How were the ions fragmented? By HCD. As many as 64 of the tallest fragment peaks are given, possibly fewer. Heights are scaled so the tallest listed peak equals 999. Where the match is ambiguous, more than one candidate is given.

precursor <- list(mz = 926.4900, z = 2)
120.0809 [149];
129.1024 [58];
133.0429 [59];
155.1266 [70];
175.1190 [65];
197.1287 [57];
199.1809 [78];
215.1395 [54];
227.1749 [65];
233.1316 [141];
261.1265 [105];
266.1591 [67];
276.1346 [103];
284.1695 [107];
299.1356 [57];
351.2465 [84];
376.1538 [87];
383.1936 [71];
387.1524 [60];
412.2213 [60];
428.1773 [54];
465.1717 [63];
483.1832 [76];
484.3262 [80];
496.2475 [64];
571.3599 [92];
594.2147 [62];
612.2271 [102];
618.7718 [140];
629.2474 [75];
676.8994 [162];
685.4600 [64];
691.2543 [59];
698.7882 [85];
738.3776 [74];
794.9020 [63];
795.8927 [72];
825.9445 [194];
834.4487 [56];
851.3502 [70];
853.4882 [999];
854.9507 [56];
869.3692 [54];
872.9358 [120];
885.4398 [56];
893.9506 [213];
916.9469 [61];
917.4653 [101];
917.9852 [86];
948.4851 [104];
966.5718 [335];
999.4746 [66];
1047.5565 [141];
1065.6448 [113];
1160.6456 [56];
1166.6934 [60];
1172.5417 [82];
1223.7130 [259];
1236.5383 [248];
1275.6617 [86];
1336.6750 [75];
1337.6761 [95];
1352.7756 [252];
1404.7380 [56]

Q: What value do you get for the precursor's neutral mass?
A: M = (m/z − 1.00728) × 2 = 1850.965 Da.

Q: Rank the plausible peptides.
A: SGGPSNEGTVLPGQSPVLR
Probability: 90%

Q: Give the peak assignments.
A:
- 853.4882: y8
- 966.5718: y9
- 1223.7130: y12
- 825.9445: y16++
- 1065.6448: y10
- 612.2271: b7-NH3
- 571.3599: y5
- 484.3262: y4
- 483.1832: b6-NH3
- 629.2474: b7
- 999.4746: b11
- 175.1190: y1
- 412.2213: internal-QSPV
- 1166.6934: y11
- 197.1287: internal-PV
- 299.1356: b4
- 869.3692: b10-NH3
- 428.1773: internal-PSNE